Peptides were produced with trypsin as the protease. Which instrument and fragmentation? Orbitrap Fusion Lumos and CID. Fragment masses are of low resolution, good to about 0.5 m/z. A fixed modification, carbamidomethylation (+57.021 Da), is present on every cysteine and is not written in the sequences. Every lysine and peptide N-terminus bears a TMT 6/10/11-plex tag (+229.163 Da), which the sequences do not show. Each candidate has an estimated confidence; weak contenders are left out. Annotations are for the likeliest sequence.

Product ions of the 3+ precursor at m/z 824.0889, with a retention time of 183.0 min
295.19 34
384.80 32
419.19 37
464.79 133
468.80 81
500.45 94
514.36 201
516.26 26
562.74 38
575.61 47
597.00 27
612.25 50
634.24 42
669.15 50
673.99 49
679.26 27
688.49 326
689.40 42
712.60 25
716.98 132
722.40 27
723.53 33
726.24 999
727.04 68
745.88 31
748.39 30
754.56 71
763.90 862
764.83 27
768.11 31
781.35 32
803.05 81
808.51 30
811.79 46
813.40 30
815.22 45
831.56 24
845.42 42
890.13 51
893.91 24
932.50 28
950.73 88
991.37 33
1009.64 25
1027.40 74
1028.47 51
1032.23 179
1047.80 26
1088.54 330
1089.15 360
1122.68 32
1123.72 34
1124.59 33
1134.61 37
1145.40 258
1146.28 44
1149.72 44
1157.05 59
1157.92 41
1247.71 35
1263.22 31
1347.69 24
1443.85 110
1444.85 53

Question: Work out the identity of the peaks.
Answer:
295.19	y2
384.80	b5 2+
464.79	b6 2+
514.36	b7 2+
516.26	b3
612.25	b9 2+
673.99	y11 2+
688.49	b16 3+
712.60	b11 2+
722.40	y12 2+
726.24	b17 3+
763.90	b18 3+
781.35	y6
845.42	b13 2+
893.91	b14 2+
950.73	b15 2+
1027.40	b7
1028.47	b7 13C
1032.23	b16 2+
1088.54	b17 2+
1134.61	y9
1145.40	b18 2+
1247.71	y10
1443.85	y12
1444.85	y12 13C

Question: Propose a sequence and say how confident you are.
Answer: AQSHDCVPVLSEHPLYILY (0.99)

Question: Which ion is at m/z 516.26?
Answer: At m/z 516.26: b3, corresponding to the first 3 residues (AQS), charge 1+.

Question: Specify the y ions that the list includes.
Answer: y2, y6, y9, y10, y11 and y12.

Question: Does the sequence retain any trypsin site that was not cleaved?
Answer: It has none.

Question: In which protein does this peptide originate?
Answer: Acyl-CoA synthetase short-chain family member 3, mitochondrial (Acss3, A0A0G2K047), residues 276 to 294.